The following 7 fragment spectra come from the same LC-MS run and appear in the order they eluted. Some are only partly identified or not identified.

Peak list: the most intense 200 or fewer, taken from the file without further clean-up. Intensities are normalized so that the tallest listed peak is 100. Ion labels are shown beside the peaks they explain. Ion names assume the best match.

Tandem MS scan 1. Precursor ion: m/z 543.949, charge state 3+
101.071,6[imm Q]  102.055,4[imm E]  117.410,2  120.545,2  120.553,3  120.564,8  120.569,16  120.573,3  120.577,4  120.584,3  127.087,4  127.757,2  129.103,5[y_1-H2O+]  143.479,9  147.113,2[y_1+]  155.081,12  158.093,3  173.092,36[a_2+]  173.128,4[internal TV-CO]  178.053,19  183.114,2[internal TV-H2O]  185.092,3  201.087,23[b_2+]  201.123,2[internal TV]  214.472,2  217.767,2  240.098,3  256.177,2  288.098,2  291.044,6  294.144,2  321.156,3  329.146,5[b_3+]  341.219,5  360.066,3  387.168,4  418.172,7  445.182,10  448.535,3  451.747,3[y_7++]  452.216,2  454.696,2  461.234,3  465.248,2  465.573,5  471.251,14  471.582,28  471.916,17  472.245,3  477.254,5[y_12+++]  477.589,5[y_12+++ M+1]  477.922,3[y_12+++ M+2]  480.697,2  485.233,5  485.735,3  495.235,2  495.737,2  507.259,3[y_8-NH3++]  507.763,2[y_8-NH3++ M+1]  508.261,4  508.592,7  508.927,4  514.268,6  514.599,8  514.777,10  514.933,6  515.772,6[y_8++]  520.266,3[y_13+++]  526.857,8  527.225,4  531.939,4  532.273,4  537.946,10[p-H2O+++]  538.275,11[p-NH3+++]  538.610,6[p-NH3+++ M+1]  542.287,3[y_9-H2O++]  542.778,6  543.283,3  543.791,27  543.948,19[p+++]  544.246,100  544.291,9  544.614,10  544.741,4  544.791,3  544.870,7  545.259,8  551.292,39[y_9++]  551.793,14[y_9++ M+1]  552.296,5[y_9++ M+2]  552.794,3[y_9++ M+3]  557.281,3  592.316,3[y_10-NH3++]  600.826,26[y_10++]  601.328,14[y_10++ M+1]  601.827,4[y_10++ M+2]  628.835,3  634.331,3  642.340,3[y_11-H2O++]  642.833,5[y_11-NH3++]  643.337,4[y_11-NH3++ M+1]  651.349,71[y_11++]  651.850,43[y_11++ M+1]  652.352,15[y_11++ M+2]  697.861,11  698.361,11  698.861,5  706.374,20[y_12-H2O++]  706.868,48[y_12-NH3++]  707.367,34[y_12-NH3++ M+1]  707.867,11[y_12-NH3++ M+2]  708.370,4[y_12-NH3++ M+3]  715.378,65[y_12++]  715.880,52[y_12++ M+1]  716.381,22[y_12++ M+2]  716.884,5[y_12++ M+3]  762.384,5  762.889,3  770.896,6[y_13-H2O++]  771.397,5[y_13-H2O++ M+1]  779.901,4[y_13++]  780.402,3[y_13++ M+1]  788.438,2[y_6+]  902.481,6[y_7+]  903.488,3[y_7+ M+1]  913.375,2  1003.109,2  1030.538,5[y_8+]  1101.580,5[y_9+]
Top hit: AEQTVAQNK[Carbamidomethyl]NRGEK
ID confidence: low
Could also be: AEQTVAQNKNRGE[Carbamidomethyl]K - very low
Positional isomers that this scan does not fully resolve.

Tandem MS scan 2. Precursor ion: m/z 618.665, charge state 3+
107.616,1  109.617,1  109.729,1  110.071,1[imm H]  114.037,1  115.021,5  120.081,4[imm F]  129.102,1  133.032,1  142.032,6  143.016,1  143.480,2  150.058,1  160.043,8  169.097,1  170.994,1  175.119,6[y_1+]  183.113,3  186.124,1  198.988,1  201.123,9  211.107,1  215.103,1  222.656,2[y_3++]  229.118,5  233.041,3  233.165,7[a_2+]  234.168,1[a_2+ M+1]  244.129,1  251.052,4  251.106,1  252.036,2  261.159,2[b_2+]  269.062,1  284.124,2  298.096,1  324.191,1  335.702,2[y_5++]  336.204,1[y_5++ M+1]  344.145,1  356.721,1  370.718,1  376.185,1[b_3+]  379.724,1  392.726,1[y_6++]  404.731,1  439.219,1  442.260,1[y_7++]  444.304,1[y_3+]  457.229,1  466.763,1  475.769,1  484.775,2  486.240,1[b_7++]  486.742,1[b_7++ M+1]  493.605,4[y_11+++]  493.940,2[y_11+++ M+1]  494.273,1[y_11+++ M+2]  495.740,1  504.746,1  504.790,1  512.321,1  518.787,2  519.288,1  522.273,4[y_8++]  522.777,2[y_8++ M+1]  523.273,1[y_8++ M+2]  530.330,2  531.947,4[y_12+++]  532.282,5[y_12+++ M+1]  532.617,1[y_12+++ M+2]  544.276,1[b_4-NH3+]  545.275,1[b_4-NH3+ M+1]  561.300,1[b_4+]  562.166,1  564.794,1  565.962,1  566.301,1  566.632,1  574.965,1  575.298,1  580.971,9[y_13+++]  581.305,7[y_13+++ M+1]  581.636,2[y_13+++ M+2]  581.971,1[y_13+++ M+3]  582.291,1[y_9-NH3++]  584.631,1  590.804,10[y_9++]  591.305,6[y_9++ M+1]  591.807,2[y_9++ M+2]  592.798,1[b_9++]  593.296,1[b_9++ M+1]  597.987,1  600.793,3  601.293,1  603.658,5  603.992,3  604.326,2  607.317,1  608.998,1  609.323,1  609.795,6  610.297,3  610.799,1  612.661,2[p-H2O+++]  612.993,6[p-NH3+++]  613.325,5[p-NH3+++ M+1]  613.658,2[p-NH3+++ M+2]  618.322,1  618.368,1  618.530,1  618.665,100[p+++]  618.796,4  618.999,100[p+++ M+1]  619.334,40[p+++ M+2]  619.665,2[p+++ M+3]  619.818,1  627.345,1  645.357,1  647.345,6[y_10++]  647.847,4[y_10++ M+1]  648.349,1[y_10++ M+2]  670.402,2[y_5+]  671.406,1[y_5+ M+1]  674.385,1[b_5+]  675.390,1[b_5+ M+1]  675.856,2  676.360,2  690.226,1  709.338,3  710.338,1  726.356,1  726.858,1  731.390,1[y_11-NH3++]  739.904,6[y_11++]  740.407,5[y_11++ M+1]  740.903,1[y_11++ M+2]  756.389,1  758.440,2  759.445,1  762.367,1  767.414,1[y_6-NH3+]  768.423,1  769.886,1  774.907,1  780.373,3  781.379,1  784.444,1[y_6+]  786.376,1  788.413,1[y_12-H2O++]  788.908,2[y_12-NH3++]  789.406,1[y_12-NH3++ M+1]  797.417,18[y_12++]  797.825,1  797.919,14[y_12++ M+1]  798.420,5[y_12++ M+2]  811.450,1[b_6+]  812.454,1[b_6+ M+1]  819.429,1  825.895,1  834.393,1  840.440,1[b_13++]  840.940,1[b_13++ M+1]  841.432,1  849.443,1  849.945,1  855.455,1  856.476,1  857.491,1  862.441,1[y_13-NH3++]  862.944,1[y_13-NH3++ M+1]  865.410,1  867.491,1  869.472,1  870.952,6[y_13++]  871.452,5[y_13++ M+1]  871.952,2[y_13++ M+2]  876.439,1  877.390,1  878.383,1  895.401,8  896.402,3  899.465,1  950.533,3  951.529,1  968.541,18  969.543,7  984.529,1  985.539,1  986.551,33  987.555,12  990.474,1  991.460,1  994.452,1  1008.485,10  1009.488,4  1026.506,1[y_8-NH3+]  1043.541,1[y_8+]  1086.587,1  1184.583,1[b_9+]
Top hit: LFDK[Carbamidomethyl]IHC[Carbamidomethyl]VNPEIRR
ID confidence: fairly high

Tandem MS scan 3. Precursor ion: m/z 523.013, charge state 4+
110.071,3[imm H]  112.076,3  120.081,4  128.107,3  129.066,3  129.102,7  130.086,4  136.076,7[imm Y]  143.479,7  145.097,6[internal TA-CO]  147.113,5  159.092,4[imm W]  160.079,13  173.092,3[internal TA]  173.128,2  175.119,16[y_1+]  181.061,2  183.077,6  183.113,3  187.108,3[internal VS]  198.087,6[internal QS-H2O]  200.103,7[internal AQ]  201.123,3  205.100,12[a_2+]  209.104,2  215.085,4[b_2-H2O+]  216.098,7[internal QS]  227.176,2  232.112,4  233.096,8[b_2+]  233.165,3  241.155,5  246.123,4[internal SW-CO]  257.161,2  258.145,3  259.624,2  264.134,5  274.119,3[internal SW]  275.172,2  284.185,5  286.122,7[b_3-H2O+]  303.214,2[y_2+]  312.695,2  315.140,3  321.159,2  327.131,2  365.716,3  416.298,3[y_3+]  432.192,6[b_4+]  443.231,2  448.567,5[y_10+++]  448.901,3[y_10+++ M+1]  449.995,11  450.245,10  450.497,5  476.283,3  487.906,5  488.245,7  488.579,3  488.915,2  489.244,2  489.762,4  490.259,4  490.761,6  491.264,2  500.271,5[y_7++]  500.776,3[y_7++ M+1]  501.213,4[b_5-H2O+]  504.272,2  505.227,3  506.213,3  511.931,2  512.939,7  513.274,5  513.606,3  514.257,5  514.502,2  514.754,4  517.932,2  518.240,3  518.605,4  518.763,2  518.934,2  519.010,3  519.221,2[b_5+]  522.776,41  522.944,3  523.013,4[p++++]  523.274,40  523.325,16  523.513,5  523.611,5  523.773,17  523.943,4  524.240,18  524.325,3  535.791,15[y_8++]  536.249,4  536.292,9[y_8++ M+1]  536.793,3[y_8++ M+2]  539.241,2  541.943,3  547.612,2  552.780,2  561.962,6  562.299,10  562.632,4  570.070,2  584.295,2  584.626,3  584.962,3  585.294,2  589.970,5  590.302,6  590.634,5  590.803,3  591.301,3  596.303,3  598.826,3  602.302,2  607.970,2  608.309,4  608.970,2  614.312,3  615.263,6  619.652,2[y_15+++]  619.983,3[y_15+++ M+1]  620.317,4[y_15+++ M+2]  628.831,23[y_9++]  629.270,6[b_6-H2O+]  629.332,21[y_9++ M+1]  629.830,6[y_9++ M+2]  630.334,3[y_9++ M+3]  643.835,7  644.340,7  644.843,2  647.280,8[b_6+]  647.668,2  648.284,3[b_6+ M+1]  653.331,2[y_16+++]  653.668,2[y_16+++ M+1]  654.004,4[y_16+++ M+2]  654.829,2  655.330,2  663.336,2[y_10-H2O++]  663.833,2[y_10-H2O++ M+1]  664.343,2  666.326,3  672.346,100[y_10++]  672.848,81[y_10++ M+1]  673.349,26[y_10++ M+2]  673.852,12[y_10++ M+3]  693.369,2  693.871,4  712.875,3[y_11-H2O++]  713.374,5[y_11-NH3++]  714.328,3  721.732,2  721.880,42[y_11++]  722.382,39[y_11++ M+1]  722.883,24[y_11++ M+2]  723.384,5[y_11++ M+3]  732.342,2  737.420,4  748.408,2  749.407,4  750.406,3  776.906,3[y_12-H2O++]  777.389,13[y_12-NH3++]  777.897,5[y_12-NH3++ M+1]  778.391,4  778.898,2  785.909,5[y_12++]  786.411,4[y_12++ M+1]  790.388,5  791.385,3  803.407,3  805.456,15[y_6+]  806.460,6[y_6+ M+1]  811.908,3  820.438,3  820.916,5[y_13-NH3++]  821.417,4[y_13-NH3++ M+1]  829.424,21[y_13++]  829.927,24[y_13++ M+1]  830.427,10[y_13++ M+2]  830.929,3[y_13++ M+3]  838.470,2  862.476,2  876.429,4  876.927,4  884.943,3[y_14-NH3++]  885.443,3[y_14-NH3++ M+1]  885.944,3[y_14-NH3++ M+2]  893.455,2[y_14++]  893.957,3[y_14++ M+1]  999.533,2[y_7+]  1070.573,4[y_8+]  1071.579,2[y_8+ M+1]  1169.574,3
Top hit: MTAQSQVSWAH[Carbamidomethyl]PEYIKR
ID confidence: medium

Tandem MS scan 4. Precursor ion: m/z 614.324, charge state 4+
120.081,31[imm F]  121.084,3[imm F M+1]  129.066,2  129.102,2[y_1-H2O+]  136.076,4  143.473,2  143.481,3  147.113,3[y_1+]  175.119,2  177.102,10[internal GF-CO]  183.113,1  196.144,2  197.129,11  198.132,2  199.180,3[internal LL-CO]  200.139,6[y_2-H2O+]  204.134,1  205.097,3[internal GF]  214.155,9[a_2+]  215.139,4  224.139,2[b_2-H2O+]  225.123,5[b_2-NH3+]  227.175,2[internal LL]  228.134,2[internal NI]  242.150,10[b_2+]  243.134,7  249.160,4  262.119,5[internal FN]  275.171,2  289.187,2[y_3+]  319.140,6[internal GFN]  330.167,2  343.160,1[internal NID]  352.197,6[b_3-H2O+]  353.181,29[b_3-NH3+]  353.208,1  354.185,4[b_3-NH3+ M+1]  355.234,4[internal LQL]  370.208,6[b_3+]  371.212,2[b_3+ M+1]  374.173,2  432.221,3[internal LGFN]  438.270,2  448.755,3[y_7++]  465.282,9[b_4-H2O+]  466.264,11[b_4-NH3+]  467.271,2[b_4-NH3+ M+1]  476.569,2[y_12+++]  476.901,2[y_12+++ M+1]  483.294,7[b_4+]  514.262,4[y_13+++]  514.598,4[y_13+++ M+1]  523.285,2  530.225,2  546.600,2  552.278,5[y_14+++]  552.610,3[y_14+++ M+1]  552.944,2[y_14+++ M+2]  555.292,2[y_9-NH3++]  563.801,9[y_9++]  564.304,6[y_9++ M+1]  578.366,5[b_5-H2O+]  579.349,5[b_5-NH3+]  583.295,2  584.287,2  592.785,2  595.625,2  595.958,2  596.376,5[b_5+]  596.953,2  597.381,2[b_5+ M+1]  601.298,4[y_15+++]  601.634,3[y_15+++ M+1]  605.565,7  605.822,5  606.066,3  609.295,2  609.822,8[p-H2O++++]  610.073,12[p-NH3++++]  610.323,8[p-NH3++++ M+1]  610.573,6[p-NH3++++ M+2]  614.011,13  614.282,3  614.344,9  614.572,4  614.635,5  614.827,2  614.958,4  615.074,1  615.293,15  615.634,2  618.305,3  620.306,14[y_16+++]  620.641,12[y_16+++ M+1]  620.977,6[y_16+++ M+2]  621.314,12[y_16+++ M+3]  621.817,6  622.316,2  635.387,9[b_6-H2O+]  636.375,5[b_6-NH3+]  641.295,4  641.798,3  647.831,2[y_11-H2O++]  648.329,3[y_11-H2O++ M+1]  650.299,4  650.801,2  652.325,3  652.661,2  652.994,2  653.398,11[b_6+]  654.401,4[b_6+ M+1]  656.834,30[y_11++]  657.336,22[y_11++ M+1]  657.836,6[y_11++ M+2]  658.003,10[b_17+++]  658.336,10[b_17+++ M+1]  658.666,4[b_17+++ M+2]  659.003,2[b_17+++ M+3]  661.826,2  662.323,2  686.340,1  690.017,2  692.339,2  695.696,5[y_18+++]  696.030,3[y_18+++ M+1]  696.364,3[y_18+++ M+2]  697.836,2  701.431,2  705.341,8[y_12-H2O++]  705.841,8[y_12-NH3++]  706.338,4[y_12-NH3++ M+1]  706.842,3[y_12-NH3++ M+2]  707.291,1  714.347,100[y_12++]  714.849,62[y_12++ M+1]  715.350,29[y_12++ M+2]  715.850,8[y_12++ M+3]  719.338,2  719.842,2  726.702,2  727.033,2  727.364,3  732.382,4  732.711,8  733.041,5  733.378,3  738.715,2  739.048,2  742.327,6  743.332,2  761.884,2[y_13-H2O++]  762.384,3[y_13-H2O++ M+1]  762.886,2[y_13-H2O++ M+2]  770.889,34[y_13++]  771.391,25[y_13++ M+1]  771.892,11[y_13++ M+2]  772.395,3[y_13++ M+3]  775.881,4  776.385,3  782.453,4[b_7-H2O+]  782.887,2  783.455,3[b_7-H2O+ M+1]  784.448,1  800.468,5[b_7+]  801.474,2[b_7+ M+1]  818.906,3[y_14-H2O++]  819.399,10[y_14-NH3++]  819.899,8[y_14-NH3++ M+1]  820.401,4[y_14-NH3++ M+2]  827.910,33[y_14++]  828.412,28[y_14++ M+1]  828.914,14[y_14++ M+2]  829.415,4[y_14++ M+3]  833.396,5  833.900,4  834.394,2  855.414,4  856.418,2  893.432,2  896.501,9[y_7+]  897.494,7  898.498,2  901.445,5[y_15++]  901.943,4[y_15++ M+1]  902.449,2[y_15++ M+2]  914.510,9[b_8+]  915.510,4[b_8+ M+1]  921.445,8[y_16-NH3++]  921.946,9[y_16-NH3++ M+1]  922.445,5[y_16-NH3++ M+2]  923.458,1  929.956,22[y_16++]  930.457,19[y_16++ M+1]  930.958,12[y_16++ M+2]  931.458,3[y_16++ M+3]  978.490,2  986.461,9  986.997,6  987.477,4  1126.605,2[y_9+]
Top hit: QLQLLGFNIDADTEKREH[Carbamidomethyl]AAK
ID confidence: very low
Could also be: QLQLLGFNIDADTEK[Carbamidomethyl]REHAAK - very low; QLQLLGFNIDADTEKRE[Carbamidomethyl]HAAK - very low
Positional isomers that this scan does not fully resolve.

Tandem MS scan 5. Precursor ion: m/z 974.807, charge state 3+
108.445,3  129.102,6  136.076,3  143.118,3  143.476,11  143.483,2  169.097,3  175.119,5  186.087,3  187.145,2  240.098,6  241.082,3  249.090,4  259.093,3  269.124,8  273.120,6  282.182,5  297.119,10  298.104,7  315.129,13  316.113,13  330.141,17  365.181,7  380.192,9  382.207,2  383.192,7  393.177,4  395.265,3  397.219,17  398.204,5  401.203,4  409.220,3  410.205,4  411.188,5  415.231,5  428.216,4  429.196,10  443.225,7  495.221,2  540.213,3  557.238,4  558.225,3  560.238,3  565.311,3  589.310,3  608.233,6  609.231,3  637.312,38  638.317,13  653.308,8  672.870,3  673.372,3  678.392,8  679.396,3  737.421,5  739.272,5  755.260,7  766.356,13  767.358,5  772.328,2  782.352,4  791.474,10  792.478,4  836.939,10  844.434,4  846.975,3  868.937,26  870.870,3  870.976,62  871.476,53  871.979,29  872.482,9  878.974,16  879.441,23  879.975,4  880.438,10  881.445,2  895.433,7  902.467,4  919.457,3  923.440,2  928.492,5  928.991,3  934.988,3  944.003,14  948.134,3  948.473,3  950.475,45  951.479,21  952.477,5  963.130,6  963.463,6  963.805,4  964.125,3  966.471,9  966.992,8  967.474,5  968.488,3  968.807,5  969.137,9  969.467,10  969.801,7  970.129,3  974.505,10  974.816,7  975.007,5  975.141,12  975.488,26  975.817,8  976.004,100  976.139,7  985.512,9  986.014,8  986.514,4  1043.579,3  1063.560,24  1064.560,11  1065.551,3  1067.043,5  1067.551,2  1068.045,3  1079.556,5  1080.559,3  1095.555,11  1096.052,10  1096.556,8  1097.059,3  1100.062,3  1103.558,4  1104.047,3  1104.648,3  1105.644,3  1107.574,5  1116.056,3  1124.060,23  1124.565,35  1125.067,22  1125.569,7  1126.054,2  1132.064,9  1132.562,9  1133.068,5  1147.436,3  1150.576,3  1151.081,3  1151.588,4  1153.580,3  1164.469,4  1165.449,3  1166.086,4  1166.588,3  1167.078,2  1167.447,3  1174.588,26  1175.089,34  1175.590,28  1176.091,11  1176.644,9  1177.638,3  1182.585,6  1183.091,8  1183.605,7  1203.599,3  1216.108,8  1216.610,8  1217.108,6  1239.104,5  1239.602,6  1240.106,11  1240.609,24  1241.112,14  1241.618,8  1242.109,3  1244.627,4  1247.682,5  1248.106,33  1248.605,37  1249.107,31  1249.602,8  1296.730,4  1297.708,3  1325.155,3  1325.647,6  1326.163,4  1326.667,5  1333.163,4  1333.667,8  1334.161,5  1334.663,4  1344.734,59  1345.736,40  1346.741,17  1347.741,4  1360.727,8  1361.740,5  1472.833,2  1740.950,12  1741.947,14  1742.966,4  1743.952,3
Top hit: no peptide assigned

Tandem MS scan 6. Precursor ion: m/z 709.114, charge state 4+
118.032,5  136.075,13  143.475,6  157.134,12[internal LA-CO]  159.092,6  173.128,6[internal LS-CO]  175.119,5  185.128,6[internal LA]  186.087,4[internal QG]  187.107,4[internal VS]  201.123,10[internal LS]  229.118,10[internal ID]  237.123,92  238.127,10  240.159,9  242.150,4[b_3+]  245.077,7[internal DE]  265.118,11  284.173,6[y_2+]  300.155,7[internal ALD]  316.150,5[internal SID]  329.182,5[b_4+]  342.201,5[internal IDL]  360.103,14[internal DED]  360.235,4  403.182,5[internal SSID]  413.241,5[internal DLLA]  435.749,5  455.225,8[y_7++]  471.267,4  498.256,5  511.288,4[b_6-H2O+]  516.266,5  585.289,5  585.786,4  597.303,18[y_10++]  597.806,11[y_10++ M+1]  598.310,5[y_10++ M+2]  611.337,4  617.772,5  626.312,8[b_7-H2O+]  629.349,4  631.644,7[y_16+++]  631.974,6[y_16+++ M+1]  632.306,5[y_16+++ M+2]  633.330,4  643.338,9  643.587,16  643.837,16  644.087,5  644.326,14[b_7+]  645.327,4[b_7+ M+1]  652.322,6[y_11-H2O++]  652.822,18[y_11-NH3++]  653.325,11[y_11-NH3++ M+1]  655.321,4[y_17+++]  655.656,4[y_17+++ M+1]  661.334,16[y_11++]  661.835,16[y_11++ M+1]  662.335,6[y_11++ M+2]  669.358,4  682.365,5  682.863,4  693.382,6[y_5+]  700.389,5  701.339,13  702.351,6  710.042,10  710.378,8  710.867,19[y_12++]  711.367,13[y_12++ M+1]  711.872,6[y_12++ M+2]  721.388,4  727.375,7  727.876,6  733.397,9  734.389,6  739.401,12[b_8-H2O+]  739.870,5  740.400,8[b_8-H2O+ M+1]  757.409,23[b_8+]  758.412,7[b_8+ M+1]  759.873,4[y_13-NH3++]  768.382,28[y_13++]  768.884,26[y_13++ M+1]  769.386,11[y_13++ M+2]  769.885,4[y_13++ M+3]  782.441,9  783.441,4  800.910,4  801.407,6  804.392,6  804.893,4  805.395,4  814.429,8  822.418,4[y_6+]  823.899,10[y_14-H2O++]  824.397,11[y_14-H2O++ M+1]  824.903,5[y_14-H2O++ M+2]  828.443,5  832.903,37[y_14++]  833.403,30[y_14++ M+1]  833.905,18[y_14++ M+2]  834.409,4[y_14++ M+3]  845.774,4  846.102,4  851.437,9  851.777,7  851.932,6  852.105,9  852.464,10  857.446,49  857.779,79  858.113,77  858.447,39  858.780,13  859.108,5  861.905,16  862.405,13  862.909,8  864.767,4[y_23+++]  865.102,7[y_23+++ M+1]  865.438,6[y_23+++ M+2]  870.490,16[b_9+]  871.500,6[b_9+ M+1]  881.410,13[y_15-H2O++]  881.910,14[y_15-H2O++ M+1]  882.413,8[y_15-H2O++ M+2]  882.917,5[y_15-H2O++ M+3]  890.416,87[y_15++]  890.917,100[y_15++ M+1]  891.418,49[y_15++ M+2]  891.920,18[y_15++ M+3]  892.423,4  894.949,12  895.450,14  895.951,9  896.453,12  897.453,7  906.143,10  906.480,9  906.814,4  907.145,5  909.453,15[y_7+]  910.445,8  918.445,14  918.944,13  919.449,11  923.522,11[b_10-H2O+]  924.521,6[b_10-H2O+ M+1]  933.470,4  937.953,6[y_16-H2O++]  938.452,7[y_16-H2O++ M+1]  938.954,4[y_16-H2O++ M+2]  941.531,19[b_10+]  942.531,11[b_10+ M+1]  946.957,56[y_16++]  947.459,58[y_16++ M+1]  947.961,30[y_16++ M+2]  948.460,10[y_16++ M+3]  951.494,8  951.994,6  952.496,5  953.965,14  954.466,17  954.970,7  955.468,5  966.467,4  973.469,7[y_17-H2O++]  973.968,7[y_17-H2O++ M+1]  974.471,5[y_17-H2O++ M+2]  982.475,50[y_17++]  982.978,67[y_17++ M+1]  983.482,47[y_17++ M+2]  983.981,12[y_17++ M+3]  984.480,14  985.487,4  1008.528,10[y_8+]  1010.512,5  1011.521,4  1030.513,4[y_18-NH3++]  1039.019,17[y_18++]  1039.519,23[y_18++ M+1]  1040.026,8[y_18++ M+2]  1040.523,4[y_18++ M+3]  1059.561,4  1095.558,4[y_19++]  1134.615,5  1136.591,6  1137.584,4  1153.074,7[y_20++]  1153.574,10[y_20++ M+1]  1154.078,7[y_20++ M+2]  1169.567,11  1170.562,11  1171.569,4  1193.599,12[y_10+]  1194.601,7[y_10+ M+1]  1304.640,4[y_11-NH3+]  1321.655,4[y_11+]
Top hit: AGLSSIDLLALDEDVQGQVSESHK[Carbamidomethyl]HK
ID confidence: very low
Could also be: AGLSSIDLLALDEDVQGQVSESH[Carbamidomethyl]KHK - very low
Positional isomers that this scan does not fully resolve.

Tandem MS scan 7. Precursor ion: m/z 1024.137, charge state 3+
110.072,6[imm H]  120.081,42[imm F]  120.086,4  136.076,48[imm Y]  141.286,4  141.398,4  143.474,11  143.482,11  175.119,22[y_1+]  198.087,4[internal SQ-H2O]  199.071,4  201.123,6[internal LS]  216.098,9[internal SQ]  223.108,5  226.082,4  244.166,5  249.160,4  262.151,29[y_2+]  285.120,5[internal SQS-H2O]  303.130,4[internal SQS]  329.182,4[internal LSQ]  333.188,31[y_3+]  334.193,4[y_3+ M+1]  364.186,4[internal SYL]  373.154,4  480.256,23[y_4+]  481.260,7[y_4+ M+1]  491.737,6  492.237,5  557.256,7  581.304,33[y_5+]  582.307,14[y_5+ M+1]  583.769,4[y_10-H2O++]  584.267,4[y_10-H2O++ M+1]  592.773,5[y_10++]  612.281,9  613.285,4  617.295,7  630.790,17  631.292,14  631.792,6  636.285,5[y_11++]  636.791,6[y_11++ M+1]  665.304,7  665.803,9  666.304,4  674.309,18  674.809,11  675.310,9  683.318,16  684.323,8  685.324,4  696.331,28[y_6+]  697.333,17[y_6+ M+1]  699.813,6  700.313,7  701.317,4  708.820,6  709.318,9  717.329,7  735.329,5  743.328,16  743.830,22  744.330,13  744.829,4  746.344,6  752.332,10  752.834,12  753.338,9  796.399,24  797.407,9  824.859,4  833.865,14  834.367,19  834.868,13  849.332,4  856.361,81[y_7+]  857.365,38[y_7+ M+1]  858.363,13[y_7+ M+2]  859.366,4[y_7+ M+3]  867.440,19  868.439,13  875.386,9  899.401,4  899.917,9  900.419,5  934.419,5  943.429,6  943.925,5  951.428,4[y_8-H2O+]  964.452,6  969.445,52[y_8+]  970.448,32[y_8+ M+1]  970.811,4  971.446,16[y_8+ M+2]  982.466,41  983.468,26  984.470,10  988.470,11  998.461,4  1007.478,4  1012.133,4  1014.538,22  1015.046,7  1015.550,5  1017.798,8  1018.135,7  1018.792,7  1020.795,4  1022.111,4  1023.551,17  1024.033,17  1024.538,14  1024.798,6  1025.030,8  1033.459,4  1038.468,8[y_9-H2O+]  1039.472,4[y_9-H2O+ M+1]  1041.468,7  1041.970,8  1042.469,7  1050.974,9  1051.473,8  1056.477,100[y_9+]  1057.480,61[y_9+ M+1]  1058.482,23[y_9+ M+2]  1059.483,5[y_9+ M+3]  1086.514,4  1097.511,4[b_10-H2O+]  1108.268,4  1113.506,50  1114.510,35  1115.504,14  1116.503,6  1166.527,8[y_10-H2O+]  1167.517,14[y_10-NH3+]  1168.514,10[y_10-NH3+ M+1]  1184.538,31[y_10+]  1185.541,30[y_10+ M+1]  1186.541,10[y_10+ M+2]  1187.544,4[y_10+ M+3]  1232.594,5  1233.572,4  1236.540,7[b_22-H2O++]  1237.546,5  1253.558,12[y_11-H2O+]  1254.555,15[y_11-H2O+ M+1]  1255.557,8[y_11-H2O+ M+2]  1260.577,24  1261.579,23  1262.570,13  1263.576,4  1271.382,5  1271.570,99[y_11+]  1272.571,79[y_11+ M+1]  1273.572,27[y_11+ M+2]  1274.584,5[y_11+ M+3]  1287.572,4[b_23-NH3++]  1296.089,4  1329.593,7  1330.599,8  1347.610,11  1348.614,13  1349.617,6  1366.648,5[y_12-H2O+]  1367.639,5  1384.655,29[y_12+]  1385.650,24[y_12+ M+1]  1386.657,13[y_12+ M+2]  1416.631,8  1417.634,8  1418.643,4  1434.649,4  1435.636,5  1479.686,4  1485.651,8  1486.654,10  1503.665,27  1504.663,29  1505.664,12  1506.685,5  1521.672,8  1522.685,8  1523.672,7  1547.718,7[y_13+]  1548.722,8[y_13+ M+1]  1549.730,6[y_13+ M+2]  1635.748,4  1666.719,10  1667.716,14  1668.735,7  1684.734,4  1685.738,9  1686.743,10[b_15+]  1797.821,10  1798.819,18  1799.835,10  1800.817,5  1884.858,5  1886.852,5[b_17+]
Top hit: [Dimethyl]-M[Oxidation]STLHALADMFSSSYLSQSLC[Carbamidomethyl]DTFASR
ID confidence: medium
Could also be: [Dimethyl]-MSTLHALADM[Oxidation]FSSSYLSQSLC[Carbamidomethyl]DTFASR - very low
Positional isomers that this scan does not fully resolve.

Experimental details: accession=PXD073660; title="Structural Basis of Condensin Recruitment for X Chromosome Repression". Taxon: Caenorhabditis elegans. The sample: treatment: BS3 cross-linking; dose: 0.5 mM BS3; extract: in-gel trypsin digest of cross-linked bands. Digested with trypsin. Acquired on Orbitrap Ascend.